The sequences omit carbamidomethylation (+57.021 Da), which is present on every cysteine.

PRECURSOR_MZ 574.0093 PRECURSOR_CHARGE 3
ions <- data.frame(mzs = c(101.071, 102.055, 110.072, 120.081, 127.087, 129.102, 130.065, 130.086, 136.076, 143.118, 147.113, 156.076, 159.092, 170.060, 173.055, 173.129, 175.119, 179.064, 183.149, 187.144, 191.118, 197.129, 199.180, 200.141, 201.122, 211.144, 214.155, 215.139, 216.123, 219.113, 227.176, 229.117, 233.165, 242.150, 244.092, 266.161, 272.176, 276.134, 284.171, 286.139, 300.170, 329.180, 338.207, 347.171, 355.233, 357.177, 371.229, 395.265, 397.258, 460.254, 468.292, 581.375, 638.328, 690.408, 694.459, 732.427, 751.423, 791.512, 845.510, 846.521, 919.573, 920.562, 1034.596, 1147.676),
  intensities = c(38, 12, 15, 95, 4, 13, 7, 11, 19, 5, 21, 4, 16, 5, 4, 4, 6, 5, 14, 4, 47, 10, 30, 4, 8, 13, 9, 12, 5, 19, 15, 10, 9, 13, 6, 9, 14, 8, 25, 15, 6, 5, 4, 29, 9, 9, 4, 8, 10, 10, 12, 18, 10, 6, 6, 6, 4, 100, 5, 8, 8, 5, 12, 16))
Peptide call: AFQLILDGAPLIAIHK [almost certain]
Modifications: none | Bonds covered: 13 of 15 | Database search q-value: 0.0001 | Protein match: Haloacid dehalogenase-like hydrolase domain-containing protein 2 (hdhd2, Q5BJJ5) | Species: Danio rerio
Annotation:
mz,ion
147.113,y1
284.171,y2
397.258,y3
468.292,y4
581.375,y5
694.459,y6
791.512,y7
919.573,y9
1034.596,y10
1147.676,y11
219.113,b2
347.171,b3
460.254,b4
129.102,y1-H2O
130.086,y1-NH3
266.161,y2-H2O
191.118,a2
173.055,int. DG
183.149,int. PL-CO
199.180,int. LI-CO
201.122,int. LD-CO
211.144,int. PL
214.155,int. QL-CO
227.176,int. LI
229.117,int. LD
242.150,int. QL
244.092,int. DGA
276.134,int. FQ
286.139,int. LDG
355.233,int. QLI
357.177,int. LDGA
395.265,int. APLI
101.071,immonium Q
110.072,immonium H
120.081,immonium F

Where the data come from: Species sampled: Danio rerio. Sample conditions: material: larval heads. The peptides result from digestion with trypsin. The mass spectrometer used for acquisition was Q Exactive. Processing: isotope clusters collapsed and converted to charge 1; other peaks left as measured.